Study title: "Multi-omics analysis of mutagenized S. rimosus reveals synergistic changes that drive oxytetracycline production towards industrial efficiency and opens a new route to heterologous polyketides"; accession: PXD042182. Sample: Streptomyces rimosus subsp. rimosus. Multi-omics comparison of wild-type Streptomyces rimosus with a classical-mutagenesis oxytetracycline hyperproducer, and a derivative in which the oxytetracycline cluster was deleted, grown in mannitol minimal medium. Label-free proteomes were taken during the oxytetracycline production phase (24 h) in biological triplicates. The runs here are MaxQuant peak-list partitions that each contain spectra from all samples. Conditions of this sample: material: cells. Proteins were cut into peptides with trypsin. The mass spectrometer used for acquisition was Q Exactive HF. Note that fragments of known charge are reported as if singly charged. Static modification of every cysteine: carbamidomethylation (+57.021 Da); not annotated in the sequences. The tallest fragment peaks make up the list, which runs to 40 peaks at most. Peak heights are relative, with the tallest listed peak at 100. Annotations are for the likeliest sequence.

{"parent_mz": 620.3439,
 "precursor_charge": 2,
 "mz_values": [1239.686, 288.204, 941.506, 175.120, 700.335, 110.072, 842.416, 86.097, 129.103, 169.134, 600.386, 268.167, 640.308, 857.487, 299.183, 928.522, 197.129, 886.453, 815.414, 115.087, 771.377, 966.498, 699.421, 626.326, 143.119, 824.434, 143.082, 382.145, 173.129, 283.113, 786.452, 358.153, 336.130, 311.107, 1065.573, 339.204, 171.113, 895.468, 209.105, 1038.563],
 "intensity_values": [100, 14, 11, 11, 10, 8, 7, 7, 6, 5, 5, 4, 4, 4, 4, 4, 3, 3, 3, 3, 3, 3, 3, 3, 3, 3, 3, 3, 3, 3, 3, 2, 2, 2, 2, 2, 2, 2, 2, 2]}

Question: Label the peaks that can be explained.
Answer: 175.120 y1 +R | 600.386 y6 | 941.506 y9 +PED | 143.082 b2 +AA | 299.183 b3 +R | 640.308 b6 +PED | 824.434 b8 +IA | 895.468 b9 +A | 966.498 b10 +A | 1065.573 b11 +V | 115.087 a2 | 1239.686 prec | 86.097 immonium L/I

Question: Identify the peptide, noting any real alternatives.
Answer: {"AARPEDIAAAVR": "near certain"}